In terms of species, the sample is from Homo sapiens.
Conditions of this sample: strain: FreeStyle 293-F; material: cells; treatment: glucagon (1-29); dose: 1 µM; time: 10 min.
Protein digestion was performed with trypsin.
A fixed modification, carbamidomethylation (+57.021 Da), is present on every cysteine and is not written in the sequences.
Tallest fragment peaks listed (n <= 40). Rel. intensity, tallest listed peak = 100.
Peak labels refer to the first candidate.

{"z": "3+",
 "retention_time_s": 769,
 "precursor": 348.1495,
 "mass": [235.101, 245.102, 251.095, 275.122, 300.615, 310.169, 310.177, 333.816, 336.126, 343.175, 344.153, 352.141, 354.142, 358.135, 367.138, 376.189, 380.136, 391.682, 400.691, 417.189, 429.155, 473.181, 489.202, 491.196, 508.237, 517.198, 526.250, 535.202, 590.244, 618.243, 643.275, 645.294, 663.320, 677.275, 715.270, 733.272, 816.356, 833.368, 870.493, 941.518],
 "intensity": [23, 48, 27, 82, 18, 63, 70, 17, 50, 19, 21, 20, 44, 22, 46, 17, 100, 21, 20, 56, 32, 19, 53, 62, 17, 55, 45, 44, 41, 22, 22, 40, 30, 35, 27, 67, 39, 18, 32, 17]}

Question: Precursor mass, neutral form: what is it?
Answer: It is 1041.427 Da, since (m/z − 1.00728) × 3 gives that value.

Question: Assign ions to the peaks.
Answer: 310.177 y2 | 526.250 y4 | 663.320 y5 | 400.691 y6++ | 380.136 b3 | 517.198 b4 | 618.243 b5 | 733.272 b6 | 367.138 b6++ | 508.237 y4-H2O | 645.294 y5-H2O | 391.682 y6-H2O++ | 715.270 b6-H2O | 358.135 b6-H2O++ | 352.141 a3 | 489.202 a4 | 354.142 int. HTD | 491.196 int. HHTD

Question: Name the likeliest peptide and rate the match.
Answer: [-17.0265]-QMHHTDYK - 99%

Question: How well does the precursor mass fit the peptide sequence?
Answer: By calculation the m/z is 348.1519, which means an error of -6.8 ppm.